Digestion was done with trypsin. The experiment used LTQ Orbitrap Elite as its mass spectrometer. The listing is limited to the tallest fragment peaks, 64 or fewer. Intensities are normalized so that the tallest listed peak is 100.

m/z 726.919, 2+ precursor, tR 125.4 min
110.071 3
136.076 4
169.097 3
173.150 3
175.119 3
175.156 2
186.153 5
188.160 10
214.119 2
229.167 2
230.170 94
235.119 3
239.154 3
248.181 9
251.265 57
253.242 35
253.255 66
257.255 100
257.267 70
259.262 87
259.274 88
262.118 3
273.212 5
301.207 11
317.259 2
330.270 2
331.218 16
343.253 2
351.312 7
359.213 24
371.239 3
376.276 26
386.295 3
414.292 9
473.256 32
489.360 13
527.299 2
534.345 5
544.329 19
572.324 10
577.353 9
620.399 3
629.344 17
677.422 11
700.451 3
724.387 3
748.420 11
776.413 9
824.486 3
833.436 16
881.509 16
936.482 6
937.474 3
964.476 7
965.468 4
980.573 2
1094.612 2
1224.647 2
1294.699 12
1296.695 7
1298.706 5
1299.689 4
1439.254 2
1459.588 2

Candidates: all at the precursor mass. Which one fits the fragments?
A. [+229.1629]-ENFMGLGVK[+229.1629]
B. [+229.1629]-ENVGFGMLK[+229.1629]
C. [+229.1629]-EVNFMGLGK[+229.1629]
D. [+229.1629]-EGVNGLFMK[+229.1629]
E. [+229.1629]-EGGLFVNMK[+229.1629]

Answer: B
The counts of b and y ions that match are 5 for A, 14 for B, 5 for C, 5 for D and 5 for E.

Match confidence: very high
Assignments: {"tag ion": 230.170, "b2": 473.256, "y1": 376.276, "b1": 359.213, "a3": 544.329, "b4": 629.344, "a1": 331.218, "b6": 833.436, "y6": 881.509, "y2": 489.360, "y4": 677.422, "a5": 748.420, "b3": 572.324, "b5": 776.413, "b7": 964.476, "a7": 936.482, "y3": 620.399, "y5": 824.486, "int. GFG": 262.118, "y7": 980.573}